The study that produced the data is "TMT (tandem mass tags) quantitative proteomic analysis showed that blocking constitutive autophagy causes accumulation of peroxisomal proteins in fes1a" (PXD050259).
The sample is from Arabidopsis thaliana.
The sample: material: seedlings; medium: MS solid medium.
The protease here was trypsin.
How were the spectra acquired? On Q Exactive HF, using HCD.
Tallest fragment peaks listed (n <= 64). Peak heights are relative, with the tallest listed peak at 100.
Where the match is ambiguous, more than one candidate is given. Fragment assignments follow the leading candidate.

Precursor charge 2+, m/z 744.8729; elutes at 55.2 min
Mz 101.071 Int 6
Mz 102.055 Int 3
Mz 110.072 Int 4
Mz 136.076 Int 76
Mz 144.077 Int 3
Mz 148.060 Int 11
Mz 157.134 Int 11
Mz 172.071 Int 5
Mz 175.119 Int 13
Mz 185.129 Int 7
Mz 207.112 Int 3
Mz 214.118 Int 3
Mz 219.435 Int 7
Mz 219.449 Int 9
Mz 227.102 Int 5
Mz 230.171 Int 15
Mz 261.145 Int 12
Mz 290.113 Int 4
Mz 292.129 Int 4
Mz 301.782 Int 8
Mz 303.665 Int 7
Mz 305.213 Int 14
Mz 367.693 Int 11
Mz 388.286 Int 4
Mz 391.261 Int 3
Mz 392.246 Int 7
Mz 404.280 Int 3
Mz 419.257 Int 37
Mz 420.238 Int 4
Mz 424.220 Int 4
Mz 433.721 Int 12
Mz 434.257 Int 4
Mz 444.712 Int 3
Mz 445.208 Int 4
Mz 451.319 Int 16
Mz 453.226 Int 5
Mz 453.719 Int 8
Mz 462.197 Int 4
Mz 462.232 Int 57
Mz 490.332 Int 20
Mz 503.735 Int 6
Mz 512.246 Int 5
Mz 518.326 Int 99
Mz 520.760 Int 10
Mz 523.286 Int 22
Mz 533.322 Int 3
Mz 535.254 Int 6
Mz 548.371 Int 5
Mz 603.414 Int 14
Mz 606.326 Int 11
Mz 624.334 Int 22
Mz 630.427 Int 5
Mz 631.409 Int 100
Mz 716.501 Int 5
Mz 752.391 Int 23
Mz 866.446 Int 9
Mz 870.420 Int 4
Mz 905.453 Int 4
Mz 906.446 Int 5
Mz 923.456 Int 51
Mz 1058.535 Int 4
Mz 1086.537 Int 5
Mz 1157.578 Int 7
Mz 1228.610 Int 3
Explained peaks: y1 +E at 148.06; y2 +I at 261.15; b1 +[+304.2071]-S at 392.25; b2 +M at 523.29; b3 +T at 624.33; b4 +Q at 752.39; b5 +N at 866.45; b6 +G at 923.46; b7 +Y at 1086.54; b9 +AA at 1228.61; b3-H2O at 606.33; b6-H2O at 905.45; internal-GYA at 292.13; immonium Q at 101.07; immonium E at 102.06; immonium Y at 136.08; whole tag at 305.21
Proposed sequence: [+304.2071]-SMTQNGYAAIE
Reliability: very strong
Runners-up: none found
Formula: C57[13C]7H102N14[15N]2O22S; Calculated monoisotopic mass: 1487.7251 Da; Error: +4.1 ppm; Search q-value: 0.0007; Precursor neutral mass: 1487.731 Da